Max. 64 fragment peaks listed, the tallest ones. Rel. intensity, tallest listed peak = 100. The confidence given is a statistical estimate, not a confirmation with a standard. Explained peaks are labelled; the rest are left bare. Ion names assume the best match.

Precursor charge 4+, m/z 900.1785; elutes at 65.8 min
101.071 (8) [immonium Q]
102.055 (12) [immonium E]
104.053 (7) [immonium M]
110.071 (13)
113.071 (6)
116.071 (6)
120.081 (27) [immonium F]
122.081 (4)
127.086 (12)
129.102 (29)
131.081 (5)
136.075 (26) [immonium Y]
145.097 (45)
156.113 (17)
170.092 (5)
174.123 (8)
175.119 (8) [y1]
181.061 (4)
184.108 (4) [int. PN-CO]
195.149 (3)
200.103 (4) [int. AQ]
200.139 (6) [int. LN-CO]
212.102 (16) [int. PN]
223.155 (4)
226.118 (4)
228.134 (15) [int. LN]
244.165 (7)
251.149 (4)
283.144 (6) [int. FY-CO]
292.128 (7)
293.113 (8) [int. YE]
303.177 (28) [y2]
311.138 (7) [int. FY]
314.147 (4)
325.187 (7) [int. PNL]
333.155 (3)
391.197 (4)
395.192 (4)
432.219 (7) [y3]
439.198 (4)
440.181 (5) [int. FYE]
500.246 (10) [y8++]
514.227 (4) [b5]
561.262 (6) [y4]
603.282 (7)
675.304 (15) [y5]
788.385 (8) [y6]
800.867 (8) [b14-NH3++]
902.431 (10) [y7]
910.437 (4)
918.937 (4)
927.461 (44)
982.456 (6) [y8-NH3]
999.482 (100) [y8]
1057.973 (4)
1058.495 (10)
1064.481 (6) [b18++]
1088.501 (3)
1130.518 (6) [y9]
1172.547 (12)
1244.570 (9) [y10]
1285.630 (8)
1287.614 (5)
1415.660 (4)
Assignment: ADAQQNKFNKD[Methyl]QQSAFYEILNMPNLNEEQR, probability 15%; ADAQQNKFNK[Methyl]DQQSAFYEILNMPNLNEEQR, probability 10%; ADAQQNK[Methyl]FNKDQQSAFYEILNMPNLNEEQR, probability 10%; something unlisted, probability 65%
Observed mass: 3596.685 Da

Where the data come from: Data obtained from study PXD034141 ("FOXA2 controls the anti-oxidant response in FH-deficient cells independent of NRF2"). This one is from Mus musculus. Sample details: strain: Fh1fl/fl cell line; material: cells; genotype: wild type (Fh1 floxed); time: 48 hours culture; extract: RIME immunoprecipitation, on-bead tryptic digest. Digestion protease: trypsin. Measured on Q Exactive HF (HCD).